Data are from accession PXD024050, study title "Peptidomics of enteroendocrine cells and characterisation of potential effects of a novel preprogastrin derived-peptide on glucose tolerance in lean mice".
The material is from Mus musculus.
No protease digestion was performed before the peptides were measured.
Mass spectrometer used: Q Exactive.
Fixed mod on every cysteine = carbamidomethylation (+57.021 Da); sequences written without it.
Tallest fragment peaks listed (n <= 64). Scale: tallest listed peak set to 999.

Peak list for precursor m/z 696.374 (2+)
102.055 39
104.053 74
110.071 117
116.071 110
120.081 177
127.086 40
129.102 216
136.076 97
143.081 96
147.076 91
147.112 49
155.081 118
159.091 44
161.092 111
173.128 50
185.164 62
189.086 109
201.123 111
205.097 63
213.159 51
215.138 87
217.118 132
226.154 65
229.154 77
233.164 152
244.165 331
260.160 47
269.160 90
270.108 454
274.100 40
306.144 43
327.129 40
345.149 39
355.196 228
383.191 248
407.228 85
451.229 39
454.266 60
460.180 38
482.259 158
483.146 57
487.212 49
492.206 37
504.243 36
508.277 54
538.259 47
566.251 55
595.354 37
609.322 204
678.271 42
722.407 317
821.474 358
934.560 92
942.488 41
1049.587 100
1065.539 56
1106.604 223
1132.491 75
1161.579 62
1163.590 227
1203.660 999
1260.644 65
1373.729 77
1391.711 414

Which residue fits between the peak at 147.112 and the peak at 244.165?
For a gap of 97.053, the match is proline (P), with residue mass 97.053.

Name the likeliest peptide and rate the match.
#1 STPGDIVITTYPK (firm)

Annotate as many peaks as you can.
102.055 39 ?
104.053 74 ?
110.071 117 ?
116.071 110 ?
120.081 177 ?
127.086 40 ?
129.102 216 y1-H2O
136.076 97 imm Y
143.081 96 ?
147.076 91 ?
147.112 49 y1
155.081 118 ?
159.091 44 ?
161.092 111 a2
173.128 50 ?
185.164 62 ?
189.086 109 b2
201.123 111 ?
205.097 63 ?
213.159 51 ?
215.138 87 ?
217.118 132 ?
226.154 65 y2-H2O
229.154 77 ?
233.164 152 ?
244.165 331 y2
260.160 47 ?
269.160 90 ?
270.108 454 internal PGD
274.100 40 ?
306.144 43 ?
327.129 40 ?
345.149 39 ?
355.196 228 ?
383.191 248 internal PGDI
407.228 85 y3
451.229 39 ?
454.266 60 ?
460.180 38 ?
482.259 158 internal PGDIV
483.146 57 ?
487.212 49 ?
492.206 37 ?
504.243 36 ?
508.277 54 y4
538.259 47 ?
566.251 55 ?
595.354 37 ?
609.322 204 y5
678.271 42 ?
722.407 317 y6
821.474 358 y7
934.560 92 y8
942.488 41 ?
1049.587 100 y9
1065.539 56 ?
1106.604 223 y10
1132.491 75 ?
1161.579 62 ?
1163.590 227 ?
1203.660 999 y11
1260.644 65 ?
1373.729 77 ?
1391.711 414 ?

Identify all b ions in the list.
b2.

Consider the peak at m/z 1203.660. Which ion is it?
Identity of m/z 1203.660: y11 - the last 11 residues (PGDIVITTYPK), charge 1+.

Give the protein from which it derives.
Sulfotransferase 1B1 (Sult1b1, Q9QWG7), residues 36 to 48.